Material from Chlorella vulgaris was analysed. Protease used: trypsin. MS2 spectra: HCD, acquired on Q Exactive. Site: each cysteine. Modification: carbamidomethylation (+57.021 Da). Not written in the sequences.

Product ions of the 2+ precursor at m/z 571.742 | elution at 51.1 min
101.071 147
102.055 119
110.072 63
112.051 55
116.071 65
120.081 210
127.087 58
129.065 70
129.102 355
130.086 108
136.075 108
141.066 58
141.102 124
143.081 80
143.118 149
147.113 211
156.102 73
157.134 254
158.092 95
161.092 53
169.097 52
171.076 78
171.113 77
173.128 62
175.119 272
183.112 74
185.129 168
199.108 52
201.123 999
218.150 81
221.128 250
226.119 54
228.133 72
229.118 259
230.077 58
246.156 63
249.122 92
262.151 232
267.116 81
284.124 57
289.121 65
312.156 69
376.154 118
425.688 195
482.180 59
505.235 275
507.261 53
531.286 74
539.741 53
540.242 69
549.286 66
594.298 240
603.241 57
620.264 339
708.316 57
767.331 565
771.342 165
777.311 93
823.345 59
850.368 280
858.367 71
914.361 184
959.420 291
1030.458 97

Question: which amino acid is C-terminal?
Arginine (R)

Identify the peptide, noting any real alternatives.
DIM[Oxidation]FDNESR (99%)

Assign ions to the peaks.
175.12 (y_1); 262.15 (y_2); 505.24 (y_4); 620.26 (y_5); 767.33 (y_6); 914.36 (y_7); 229.12 (b_2); 376.15 (b_3); 158.09 (y_1-NH3); 603.24 (y_5-NH3); 850.37 (y_7-CH4SO); 312.16 (b_3-CH4SO); 201.12 (a_2); 539.74 (p-CH4SO++); 102.06 (imm(E)); 120.08 (imm(F)); 540.24 (p-CH4SO++ isotope)